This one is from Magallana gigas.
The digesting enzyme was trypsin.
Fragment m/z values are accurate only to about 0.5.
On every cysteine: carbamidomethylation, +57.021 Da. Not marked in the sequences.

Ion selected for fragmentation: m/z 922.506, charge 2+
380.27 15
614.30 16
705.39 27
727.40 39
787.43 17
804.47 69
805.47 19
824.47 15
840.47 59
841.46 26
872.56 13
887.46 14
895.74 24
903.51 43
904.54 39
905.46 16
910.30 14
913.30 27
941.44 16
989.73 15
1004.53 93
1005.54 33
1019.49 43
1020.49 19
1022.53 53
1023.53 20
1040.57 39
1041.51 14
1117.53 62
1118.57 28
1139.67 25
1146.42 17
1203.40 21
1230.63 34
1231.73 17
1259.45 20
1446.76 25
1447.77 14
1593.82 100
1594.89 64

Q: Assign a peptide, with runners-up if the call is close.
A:
- HIFSELLTVVQMAVEK (confidence 99%)

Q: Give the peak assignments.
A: [(1593.82, "y14"), (1004.53, "y9"), (804.47, "y7"), (1594.89, "y14 iso1"), (1117.53, "y10"), (840.47, "b7"), (1022.53, "b9-H2O"), (903.51, "y8"), (727.40, "b6"), (1040.57, "b9"), (1230.63, "y11"), (1005.54, "y9 iso1"), (1118.57, "y10 iso1"), (705.39, "y6"), (913.30, "parent-H2O^2"), (841.46, "b7 iso1"), (1139.67, "b10"), (1446.76, "y13"), (1023.53, "b9-H2O iso1"), (805.47, "y7 iso1"), (787.43, "y7-NH3"), (1231.73, "y11 iso1"), (941.44, "b8"), (614.30, "b5"), (380.27, "b3-H2O"), (1041.51, "b9 iso1"), (1447.77, "y13 iso1")]

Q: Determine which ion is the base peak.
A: The ion y14 gives the peak at m/z 1593.82; it corresponds to the last 14 residues (FSELLTVVQMAVEK), charge 1+.

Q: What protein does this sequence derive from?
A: Amine oxidase domain-containing protein (A0A8W8NMS1), residues 141 to 156 (not unique: other genes encoding it, 1).

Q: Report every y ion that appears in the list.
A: y6, y7, y8, y9, y10, y11, y13 and y14.

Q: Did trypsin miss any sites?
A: Missed sites: 0.